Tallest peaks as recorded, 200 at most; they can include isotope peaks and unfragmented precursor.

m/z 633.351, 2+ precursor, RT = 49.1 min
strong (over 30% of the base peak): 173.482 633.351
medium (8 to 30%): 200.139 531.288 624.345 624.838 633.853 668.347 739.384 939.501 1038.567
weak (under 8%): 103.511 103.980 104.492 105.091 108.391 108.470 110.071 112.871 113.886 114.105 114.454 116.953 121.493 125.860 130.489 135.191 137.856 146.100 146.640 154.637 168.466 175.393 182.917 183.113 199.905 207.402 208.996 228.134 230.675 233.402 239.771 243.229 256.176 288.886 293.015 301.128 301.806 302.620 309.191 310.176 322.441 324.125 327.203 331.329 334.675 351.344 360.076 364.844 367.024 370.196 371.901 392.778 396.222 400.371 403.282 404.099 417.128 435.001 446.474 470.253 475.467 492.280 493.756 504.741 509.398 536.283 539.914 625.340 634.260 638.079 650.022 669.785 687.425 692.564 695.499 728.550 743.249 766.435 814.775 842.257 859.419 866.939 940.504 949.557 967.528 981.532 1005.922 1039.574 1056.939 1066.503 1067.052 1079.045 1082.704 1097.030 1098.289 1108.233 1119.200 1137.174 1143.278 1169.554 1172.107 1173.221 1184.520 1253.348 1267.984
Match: QVVSIAHGGLER
Conf.: 0.90
Monoisotopic mass: 1264.6888 Da | Intensity explained: 38% | Bond coverage: 5 of 11 | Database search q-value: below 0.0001 | From protein: Glutamate--cysteine ligase (CHLRE_02g077100v5, A8IA77) | Organism: Chlamydomonas reinhardtii | Stretches of unproven order: Q1-V2, S4-I5, G8-R12
Peaks accounted for: 531.288: y5; 668.347: y6 +H; 334.675: y6^2+; 739.384: y7 +A; 370.196: y7^2+; 939.501: y9 +SI; 470.253: y9^2+; 1038.567: y10 +V; 228.134: b2 +QV; 327.203: b3 +V; 309.191: b3-H2O; 310.176: b3-NH3; 396.222: b4-H2O; 200.139: a2; 624.345: precursor-H2O^2+; 624.838: precursor-NH3^2+; 633.351: precursor^2+; 110.071: imm. H; 625.340: precursor-NH3^2+ iso1; 633.853: precursor^2+ iso1; 940.504: y9 iso1; 1039.574: y10 iso1

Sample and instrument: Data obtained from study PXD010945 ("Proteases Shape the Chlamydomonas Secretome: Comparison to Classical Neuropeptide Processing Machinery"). Material from Chlamydomonas reinhardtii was analysed. Experimental condition: material: soluble secretome of mating gametes; extract: SDS-PAGE gel slice, tryptic digest. The peptides result from digestion with trypsin. The measurements used Orbitrap Fusion as the mass spectrometer and HCD for fragmentation.